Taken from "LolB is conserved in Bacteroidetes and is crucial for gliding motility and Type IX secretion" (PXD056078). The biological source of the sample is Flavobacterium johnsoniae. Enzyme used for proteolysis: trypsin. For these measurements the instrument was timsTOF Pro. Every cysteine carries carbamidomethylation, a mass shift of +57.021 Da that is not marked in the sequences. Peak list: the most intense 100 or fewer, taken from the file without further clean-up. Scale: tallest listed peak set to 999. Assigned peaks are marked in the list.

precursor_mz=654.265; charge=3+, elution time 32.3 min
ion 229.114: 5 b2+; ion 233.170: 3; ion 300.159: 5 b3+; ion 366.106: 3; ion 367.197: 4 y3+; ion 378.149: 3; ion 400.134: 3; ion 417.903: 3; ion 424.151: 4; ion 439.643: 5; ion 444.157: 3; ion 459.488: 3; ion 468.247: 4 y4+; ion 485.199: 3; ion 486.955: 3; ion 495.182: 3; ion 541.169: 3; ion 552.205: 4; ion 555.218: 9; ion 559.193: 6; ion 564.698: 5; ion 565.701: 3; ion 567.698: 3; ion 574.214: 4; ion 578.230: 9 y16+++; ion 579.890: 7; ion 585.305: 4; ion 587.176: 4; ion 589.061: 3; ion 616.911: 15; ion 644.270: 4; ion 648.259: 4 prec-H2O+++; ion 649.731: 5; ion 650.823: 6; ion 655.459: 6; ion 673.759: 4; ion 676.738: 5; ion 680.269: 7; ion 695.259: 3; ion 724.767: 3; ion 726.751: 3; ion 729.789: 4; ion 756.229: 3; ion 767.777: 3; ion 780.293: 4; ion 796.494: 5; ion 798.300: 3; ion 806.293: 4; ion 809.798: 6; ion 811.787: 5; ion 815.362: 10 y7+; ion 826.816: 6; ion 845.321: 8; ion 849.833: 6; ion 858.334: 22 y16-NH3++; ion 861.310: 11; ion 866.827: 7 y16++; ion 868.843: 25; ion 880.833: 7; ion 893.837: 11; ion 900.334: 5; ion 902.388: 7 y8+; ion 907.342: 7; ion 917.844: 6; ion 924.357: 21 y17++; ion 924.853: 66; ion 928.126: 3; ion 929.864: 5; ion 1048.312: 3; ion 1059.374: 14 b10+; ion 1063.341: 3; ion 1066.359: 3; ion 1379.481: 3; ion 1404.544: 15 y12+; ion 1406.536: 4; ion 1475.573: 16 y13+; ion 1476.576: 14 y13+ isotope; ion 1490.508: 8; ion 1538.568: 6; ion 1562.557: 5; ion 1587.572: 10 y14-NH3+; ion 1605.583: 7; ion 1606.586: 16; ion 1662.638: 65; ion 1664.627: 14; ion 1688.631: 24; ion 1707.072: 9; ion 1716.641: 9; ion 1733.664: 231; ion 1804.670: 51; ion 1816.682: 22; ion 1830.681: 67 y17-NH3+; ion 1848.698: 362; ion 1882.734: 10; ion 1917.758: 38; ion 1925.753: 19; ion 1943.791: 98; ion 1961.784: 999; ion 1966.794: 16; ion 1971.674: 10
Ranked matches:
- IDAGEASTFESTDMTGYK + a calcium ion in place of two protons (+37.947 Da) (site open) [40%]
Observed mass: 1959.773 Da